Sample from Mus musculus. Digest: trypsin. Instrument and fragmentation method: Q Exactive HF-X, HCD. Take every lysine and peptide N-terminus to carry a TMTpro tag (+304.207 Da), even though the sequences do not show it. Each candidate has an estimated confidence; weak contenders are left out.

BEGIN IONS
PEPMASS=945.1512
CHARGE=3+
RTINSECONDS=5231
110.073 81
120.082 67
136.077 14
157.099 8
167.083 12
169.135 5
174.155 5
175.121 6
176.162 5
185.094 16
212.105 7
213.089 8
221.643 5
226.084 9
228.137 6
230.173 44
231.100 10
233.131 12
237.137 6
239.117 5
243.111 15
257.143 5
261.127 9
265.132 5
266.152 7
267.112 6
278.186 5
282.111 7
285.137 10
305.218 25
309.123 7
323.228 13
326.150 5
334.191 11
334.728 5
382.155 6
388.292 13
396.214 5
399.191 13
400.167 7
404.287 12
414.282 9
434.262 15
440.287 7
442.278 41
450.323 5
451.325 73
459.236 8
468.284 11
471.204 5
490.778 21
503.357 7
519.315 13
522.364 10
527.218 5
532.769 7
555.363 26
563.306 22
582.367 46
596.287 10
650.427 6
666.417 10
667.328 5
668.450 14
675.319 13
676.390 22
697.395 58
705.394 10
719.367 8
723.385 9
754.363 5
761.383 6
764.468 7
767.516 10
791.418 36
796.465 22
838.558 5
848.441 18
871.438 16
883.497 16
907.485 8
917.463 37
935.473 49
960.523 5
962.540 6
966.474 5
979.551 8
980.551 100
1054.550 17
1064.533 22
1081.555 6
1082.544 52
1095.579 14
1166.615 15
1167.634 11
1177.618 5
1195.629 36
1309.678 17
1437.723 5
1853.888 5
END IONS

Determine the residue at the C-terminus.
Lysine, K.

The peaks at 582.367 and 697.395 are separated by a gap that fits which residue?
The two peaks differ by 115.028; this matches aspartate (D), residue mass 115.027.

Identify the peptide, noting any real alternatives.
EELN(+0.98)GSFLNQTEADPSVDMK - 99%

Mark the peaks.
120.082 -> immonium F, 157.099 -> PS-CO internal, 167.083 -> PS-H2O internal, 185.094 -> PS internal, 213.089 -> DP internal, 228.137 -> LN internal, 231.100 -> TE internal, 243.111 -> NQ internal, 305.218 -> whole tag, 399.191 -> DPSV internal, 434.262 -> b1, 451.325 -> y1, 490.778 -> y6^2, 563.306 -> b2, 582.367 -> y2, 676.390 -> b3, 697.395 -> y3, 791.418 -> b4, 796.465 -> y4, 848.441 -> b5, 883.497 -> y5, 907.485 -> a6, 917.463 -> b6-H2O, 935.473 -> b6, 962.540 -> y6-H2O, 980.551 -> y6, 1054.550 -> a7, 1064.533 -> b7-H2O, 1082.544 -> b7, 1095.579 -> y7, 1166.615 -> y8, 1167.634 -> a8, 1177.618 -> b8-H2O, 1195.629 -> b8, 1309.678 -> b9, 1437.723 -> b10, 1853.888 -> b14

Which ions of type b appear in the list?
b1, b2, b3, b4, b5, b6, b7, b8, b9, b10 and b14.

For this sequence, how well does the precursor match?
Taking 945.1401 as the calculated m/z, the error equals +11.8 ppm.

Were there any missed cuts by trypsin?
Zero missed sites.